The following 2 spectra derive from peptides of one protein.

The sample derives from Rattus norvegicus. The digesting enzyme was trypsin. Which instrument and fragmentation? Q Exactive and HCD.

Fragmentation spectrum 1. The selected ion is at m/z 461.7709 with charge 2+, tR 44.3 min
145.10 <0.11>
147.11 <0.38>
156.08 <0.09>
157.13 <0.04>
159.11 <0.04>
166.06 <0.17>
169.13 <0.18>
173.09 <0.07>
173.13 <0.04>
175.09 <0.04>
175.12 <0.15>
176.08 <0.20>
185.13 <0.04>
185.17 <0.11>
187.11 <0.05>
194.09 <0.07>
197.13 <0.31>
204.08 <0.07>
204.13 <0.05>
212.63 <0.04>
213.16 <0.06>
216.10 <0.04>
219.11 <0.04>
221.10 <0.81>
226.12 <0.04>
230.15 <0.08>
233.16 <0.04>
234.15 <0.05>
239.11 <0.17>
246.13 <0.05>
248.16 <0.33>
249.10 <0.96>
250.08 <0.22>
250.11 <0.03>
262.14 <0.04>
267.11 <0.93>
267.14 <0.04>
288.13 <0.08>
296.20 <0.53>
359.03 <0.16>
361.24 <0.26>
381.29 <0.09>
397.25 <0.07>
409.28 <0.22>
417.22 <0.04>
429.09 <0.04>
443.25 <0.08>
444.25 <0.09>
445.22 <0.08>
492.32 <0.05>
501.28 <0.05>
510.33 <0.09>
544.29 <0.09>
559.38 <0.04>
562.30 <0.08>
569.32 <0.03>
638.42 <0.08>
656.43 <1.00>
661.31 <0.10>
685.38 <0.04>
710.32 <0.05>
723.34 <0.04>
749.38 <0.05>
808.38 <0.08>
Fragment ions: 147.11 -> y1 +K | 248.16 -> y2 +T | 361.24 -> y3 +L | 559.38 -> y5 +VV | 656.43 -> y6 +P | 397.25 -> y7^2+ +H | 267.11 -> b2 +EH | 562.30 -> b5 +PVV | 230.15 -> y2-H2O | 638.42 -> y6-H2O | 249.10 -> b2-H2O | 445.22 -> b4-H2O | 544.29 -> b5-H2O | 239.11 -> a2 | 169.13 -> int PV-CO | 185.17 -> int VL-CO | 197.13 -> int PV | 213.16 -> int VL | 296.20 -> int PVV | 409.28 -> int PVVL | 510.33 -> int PVVLT
Interpretation: EHPVVLTK (firm, 99%)

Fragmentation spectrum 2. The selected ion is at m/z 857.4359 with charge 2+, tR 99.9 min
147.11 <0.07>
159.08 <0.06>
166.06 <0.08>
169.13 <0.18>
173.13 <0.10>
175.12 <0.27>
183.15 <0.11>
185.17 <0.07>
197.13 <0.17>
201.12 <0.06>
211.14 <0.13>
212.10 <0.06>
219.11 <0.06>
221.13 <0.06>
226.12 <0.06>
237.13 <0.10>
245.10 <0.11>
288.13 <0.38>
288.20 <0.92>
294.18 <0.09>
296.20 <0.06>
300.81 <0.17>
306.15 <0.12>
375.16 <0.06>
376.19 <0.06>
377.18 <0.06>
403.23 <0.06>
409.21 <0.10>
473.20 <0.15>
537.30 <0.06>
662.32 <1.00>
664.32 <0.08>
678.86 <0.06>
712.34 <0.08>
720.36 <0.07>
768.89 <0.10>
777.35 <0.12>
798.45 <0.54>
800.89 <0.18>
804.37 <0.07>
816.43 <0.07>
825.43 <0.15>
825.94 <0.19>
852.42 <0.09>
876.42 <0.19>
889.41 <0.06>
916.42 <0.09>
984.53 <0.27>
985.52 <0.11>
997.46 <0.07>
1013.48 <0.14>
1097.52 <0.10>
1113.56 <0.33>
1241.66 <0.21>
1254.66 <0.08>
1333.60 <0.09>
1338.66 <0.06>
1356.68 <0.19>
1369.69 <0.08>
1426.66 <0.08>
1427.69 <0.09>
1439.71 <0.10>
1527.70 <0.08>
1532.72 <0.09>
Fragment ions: 175.12 -> y1 +R | 288.20 -> y2 +L | 403.23 -> y3 +D | 798.45 -> y7 | 984.53 -> y8 +W | 1113.56 -> y9 +E | 1241.66 -> y10 +K | 1356.68 -> y11 +N(deam) | 800.89 -> y13^2+ +PM(ox) | 211.14 -> b2 +LP | 473.20 -> b4 +M(ox)N(deam) | 916.42 -> b7 +KEW | 1013.48 -> b8 +P | 1426.66 -> b12 | 1338.66 -> y11-H2O | 768.89 -> y13-CH4SO^2+ | 294.18 -> b3-CH4SO | 409.21 -> b4-CH4SO | 712.34 -> b6-H2O | 852.42 -> b7-CH4SO | 183.15 -> a2 | 825.43 -> precursor-CH4SO^2+ | 245.10 -> int PM(ox) | 825.94 -> precursor-CH4SO^2+ iso1
Interpretation: LPM(ox)N(deam)KEWPANLDLR (firm, 99%)

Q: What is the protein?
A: Carbamoyl-phosphate synthase [ammonia], mitochondrial (Cps1, P07756).

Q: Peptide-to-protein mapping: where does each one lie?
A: LPMNKEWPANLDLR (827-840), EHPVVLTK (1161-1168).

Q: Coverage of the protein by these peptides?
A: Coverage: 22 of 1500 residues, 1%.